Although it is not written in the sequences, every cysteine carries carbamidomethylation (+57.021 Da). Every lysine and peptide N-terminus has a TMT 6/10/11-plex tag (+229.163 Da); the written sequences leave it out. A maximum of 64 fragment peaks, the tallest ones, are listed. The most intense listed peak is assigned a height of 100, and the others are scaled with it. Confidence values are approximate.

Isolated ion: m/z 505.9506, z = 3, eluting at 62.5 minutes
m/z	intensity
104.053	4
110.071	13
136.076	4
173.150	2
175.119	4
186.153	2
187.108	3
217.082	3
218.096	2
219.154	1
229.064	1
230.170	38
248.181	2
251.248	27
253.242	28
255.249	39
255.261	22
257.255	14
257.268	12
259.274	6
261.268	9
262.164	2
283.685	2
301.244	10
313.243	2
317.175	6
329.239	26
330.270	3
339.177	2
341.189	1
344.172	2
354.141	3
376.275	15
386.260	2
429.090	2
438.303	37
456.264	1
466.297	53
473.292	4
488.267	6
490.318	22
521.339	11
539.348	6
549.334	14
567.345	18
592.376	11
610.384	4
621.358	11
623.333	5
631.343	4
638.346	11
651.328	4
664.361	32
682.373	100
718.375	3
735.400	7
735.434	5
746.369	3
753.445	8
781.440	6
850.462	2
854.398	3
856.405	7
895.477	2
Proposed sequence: VHTDVNMNK [high]
Mods: only the fixed ones
Calculated mass: 1514.8281 Da
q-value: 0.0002
Protein: NADPH--cytochrome P450 reductase (POR, A0A3Q2CN51)
Measured neutral mass: 1514.830 Da
Order not fixed by the main ion series: none
What each peak is: 682.373 [b4], 466.297 [b2], 230.170 [tag ion], 438.303 [a2], 664.361 [b4-H2O], 329.239 [b1], 490.318 [y2], 567.345 [b3], 376.275 [y1], 549.334 [b3-H2O], 110.071 [immonium H], 621.358 [y3], 301.244 [a1], 753.445 [a5], 735.400 [y4], 539.348 [a3], 781.440 [b5], 104.053 [immonium M], 473.292 [y2-NH3], 718.375 [y4-NH3], 217.082 [int. TD], 354.141 [int. HTD], 895.477 [b6]

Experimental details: The sample analysed here came from Cyprinodon variegatus. The peptides result from digestion with trypsin. Mass spectrometer used: LTQ Orbitrap Elite.